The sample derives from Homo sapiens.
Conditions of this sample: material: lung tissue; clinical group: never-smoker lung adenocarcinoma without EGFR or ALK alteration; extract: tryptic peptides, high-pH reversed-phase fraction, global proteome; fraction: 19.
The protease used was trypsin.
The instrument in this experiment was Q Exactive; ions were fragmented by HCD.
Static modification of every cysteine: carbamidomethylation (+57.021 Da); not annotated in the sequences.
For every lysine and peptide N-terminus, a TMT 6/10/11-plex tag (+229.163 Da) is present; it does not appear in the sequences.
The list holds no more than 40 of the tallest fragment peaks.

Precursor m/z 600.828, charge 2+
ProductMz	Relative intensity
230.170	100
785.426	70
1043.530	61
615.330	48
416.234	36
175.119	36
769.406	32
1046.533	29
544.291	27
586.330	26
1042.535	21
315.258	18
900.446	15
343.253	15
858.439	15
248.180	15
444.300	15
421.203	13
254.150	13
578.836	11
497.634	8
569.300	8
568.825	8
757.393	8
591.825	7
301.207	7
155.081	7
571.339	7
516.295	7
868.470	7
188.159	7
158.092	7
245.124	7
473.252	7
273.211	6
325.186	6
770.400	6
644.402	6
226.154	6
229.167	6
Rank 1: ADGAAPGVASR, 0.99
Mods: only the fixed ones | Molecular formula: C47[13C]4H86N15[15N]O17 | Monoisotopic mass: 1199.6461 Da | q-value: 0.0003
Ion assignments: {"y1+": 175.119, "y6+": 586.330, "y9+": 785.426, "y10+": 900.446, "b1+": 301.207, "b2+": 416.234, "b3+": 473.252, "b4+": 544.291, "b5+": 615.330, "b7+": 769.406, "b8+": 868.470, "y1-NH3+": 158.092, "y2-NH3+": 245.124, "y6-NH3+": 569.300, "a1+": 273.211, "a4+": 516.295, "precursor-H2O++": 591.825, "internal PG": 155.081, "internal PGV": 254.150, "internal APGV": 325.186, "intact tag": 230.170}